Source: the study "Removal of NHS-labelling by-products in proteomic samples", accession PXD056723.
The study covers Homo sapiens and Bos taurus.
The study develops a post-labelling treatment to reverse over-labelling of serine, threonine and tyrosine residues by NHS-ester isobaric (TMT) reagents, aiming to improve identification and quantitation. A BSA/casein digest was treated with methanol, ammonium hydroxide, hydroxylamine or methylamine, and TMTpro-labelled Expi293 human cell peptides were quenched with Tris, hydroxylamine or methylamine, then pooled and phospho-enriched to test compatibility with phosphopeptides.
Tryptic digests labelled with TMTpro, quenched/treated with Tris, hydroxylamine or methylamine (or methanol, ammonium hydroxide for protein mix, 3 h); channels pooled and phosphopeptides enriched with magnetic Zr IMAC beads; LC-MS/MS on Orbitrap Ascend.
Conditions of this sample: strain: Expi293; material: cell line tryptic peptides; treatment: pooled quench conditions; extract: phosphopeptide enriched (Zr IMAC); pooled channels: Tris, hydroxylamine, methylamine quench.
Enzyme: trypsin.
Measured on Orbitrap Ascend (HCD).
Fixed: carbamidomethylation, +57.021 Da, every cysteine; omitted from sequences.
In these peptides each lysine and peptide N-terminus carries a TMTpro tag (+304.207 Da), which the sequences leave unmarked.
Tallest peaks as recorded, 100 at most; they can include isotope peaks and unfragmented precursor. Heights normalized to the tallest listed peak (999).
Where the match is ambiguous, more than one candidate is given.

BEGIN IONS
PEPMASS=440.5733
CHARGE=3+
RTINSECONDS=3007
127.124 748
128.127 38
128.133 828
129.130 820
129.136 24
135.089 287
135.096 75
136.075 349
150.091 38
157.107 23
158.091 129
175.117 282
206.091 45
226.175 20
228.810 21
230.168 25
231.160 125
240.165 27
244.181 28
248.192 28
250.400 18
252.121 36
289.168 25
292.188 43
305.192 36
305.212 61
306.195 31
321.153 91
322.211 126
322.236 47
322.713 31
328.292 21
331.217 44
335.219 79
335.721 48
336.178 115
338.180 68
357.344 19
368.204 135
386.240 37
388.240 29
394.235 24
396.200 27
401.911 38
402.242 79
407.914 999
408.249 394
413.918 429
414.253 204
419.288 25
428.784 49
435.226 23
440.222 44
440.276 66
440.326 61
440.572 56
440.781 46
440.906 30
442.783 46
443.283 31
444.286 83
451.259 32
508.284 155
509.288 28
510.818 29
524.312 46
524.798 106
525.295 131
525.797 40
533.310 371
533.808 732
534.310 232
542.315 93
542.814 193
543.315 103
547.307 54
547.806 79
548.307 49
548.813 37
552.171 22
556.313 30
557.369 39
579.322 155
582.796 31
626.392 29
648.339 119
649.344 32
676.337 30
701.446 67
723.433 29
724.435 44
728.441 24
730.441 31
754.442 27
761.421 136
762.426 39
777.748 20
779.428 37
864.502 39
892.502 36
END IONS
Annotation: 407.914 prec-H3PO4(3+), 128.133 reporter ion, 129.130 reporter ion, 127.124 reporter ion, 408.249 prec-H3PO4(3+)+i, 136.075 immonium Y, 175.117 y1, 579.322 y5, 508.284 y4, 761.421 y7-H3PO4, 158.091 y1-NH3, 322.211 b3-H3PO4(2+), 231.160 b1(2+), 648.339 y6-H3PO4, 321.153 y2-NH3, 338.180 y2, 305.212 tag ion, 440.572 prec(3+), 442.783 b6-H3PO4(2+), 524.312 b7-H3PO4(2+), 557.369 b2-NH3, 762.426 y7-H3PO4+i, 128.127 reporter ion, 386.240 b5-H3PO4(2+), 451.259 y3, 649.344 y6-H3PO4+i, 322.713 b3-H3PO4(2+)+i, 443.283 b6-H3PO4(2+)+i, 440.906 prec(3+)+i, 509.288 y4+i, 129.136 reporter ion, 157.107 y1-H2O, 435.226 b5(2+)
Call: RLS[Phospho]AGLYR, firm, 99%
Calculated mass: 1318.7083 Da
Share of listed intensity explained: 54%
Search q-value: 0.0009